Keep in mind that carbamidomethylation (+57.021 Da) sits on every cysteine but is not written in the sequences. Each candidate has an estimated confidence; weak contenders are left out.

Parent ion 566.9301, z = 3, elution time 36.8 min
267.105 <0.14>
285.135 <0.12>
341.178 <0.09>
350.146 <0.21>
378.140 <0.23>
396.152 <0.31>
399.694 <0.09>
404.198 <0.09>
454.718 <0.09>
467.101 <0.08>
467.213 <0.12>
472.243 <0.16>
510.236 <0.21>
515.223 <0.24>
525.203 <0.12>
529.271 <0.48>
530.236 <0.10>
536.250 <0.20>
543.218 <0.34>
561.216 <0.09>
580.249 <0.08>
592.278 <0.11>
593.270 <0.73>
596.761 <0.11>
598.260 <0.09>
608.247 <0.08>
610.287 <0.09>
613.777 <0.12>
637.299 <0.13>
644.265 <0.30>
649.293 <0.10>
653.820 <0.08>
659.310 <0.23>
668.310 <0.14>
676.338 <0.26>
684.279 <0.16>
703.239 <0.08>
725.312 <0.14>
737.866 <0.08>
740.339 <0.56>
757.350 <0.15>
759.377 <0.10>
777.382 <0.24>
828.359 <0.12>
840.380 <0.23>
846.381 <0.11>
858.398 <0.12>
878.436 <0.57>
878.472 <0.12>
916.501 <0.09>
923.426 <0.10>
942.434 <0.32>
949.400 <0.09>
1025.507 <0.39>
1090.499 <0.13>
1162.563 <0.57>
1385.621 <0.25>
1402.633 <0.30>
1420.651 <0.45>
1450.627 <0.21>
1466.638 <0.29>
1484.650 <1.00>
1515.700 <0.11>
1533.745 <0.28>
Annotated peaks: internal EEH-H2O 378.140, internal EEH 396.152, y3-H2O 404.198, internal EHFT 515.223, y5-CH4SO 529.271, y4 536.250, internal EEHF 543.218, b5-H2O 592.278, y5 593.270, b5 610.287, y6-CH4SO 676.338, y6 740.339, b6 757.350, b7-H2O 840.380, b7 858.398, y8-CH4SO 878.436, y8 942.434, y9-CH4SO 1025.507, y10-CH4SO 1162.563, y12-CH4SO 1420.651, y12-H2O 1466.638, y12 1484.650
Peptide call: TIEEHFTTFGNQM(ox)K
Match confidence: confident, 99%
Also possible: -
Modifications: oxidation on M13
Molecular formula: C74H111N19O25S
Theoretical neutral mass: 1697.7719 Da
Mass error: -2.0 ppm
Explained intensity: 57%
Backbone bonds with an ion: 7 of 13
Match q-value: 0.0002
Measured neutral mass: 1697.768 Da
Order taken from the database: T1-I2, E3-H5, N11-K14

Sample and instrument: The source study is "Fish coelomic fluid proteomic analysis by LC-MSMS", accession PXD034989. Enzymatic digestion was performed using trypsin. Acquisition was done on timsTOF Pro.